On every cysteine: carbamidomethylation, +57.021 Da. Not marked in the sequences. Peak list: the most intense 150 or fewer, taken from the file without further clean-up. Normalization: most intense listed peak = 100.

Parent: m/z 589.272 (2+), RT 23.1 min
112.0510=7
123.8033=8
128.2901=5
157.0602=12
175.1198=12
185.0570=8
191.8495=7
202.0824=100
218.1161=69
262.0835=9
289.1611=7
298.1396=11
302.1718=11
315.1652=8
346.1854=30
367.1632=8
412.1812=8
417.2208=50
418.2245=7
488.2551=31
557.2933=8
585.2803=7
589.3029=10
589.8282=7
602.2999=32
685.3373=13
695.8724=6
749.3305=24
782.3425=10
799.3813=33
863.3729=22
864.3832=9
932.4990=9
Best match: SNLNM(ox)NAAGNR
Confidence: 99%
Mods: oxidation on M5
Formula: C44H76N18O18S
Matched intensity: 70%
Cleavages seen: 9 of 10
Source protein: Tudor domain-containing protein 3 (TDRD3, Q9H7E2)
Location: 159-169
Measured neutral mass: 1176.529 Da
Stretches of unproven order: S1-N2
Labelled peaks:
m/z 175.1198: y(1)+
m/z 289.1611: y(2)+
m/z 346.1854: y(3)+
m/z 417.2208: y(4)+
m/z 488.2551: y(5)+
m/z 602.2999: y(6)+
m/z 749.3305: y(7)+
m/z 863.3729: y(8)+
m/z 202.0824: b(2)+
m/z 315.1652: b(3)+
m/z 585.2803: y(6)-NH3+
m/z 685.3373: y(7)-CH4SO+
m/z 799.3813: y(8)-CH4SO+
m/z 185.0570: b(2)-NH3+
m/z 298.1396: b(3)-NH3+
m/z 412.1812: b(4)-NH3+
m/z 262.0835: int(NM(ox))
m/z 418.2245: y(4)+ 13C
m/z 864.3832: y(8)+ 13C

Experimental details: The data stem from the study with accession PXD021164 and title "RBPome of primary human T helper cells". Sample from Homo sapiens. The sample: material: induced regulatory CD4+ T cells; treatment: UV crosslinking; extract: oligo-dT RNA interactome capture eluate, RNase treated. The digest was prepared with trypsin. Data were collected with HCD fragmentation on Q Exactive HF.